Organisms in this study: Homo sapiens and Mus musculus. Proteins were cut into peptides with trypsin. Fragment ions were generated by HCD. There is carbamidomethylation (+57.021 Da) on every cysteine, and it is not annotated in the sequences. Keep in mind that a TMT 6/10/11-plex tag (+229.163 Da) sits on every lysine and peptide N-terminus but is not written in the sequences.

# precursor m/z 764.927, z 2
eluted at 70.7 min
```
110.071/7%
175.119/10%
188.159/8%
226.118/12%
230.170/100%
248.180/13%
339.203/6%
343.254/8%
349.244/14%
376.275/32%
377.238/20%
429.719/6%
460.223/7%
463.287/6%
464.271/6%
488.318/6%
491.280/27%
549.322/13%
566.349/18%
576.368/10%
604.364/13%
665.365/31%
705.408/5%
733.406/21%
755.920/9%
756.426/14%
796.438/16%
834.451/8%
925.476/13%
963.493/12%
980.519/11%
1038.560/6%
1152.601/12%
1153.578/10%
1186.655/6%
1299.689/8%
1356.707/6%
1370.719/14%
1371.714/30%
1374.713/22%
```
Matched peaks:
376.275 → y1
566.349 → y2
796.438 → y4
925.476 → y5
1038.560 → y6
1152.601 → y7
377.238 → b1
491.280 → b2
604.364 → b3
733.406 → b4
834.451 → b5
963.493 → b6
1153.578 → b7
549.322 → y2-17
349.244 → a1
463.287 → a2
576.368 → a3
705.408 → a4
755.920 → precursor-18^2+
230.170 → tag ion
756.426 → precursor-18^2+ isotope
Candidates: {"FNLETEW[Trp->Kynurenin]K": "90%"}
Modified residues: oxidation to kynurenine on W7; Calculated mass: 1527.8339 Da; Precursor neutral mass: 1527.839 Da